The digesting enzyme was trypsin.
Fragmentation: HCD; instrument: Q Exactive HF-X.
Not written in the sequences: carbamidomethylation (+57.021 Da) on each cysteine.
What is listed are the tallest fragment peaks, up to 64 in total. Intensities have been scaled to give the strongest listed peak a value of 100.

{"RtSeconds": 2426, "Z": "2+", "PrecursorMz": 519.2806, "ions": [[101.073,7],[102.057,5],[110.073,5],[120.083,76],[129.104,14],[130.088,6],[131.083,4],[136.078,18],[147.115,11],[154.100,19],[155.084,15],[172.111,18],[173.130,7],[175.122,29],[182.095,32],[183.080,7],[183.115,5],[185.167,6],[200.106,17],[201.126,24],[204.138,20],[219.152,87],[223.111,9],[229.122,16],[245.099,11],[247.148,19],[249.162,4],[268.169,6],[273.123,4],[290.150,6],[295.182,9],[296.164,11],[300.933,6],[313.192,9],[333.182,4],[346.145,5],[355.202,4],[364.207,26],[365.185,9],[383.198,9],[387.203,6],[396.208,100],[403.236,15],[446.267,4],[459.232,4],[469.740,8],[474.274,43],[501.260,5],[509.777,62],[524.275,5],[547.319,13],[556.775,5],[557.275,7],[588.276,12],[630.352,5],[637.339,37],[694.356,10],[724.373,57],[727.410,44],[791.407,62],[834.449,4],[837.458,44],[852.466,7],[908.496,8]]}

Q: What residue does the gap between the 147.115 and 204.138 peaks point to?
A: A residue mass of 57.021, that of glycine (G), matches the observed gap of 57.023.

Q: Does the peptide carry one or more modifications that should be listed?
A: Yes, the peptide bears oxidation on M4.

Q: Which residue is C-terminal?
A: K (lysine).

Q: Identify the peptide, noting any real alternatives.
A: VFPM[Oxidation]TLEGK
Match probability: 99%

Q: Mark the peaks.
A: [(102.057, "immonium E"), (120.083, "immonium F"), (129.104, "y1-18"), (130.088, "y1-17"), (147.115, "y1"), (204.138, "y2"), (219.152, "a2"), (247.148, "b2"), (333.182, "y3"), (364.207, "y7-64^2"), (387.203, "y7-18^2"), (396.208, "y7^2"), (446.267, "y4"), (459.232, "internal PM[Oxidation]TL"), (469.740, "y8^2"), (547.319, "y5"), (588.276, "internal PM[Oxidation]TLE"), (630.352, "y6-64"), (694.356, "y6"), (727.410, "y7-64"), (791.407, "y7")]
Likely co-fragmented peptide: QALSYALDR, 2+, precursor 518.77. Ions: y1 175.122, b2 200.106, y2 290.150, b3 313.192, y3 403.236, y4 474.274, y5 637.339, y6 724.373, y7 837.458, y8 908.496